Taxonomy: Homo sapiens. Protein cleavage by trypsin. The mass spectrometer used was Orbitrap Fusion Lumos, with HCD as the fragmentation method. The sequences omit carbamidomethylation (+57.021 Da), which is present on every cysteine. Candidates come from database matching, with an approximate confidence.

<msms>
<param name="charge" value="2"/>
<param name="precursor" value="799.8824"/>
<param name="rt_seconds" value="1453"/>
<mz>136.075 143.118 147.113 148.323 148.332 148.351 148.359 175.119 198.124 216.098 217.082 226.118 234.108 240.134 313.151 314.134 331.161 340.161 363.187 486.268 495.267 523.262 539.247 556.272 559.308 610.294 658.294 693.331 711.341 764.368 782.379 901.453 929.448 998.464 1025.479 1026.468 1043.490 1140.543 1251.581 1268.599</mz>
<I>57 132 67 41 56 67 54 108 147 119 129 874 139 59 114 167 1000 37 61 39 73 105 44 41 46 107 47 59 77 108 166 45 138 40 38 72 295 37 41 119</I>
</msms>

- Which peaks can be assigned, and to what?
  234.108 y(2); 331.161 y(3); 556.272 y(5); 764.368 y(14)^2; 523.262 b(5); 610.294 b(6); 711.341 b(7); 782.379 b(8); 929.448 b(9); 1043.490 b(10); 1140.543 b(11); 1268.599 b(12); 216.098 y(2)-H2O; 217.082 y(2)-NH3; 313.151 y(3)-H2O; 314.134 y(3)-NH3; 539.247 y(5)-NH3; 693.331 b(7)-H2O; 1025.479 b(10)-H2O; 1026.468 b(10)-NH3; 1251.581 b(12)-NH3; 495.267 a(5); 901.453 a(9); 198.124 PQ-CO internal; 226.118 PQ internal; 340.161 NPQ internal

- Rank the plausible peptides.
  ASLNHSTAFNPQPQS
Conf.: 0.99

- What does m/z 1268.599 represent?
  m/z 1268.599 is labelled b(12), which refers to the first 12 residues (ASLNHSTAFNPQ), charge 1+.

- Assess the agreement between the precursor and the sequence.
  Expected m/z 799.8815; deviation +1.1 ppm.

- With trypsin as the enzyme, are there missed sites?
  Missed cleavages: none.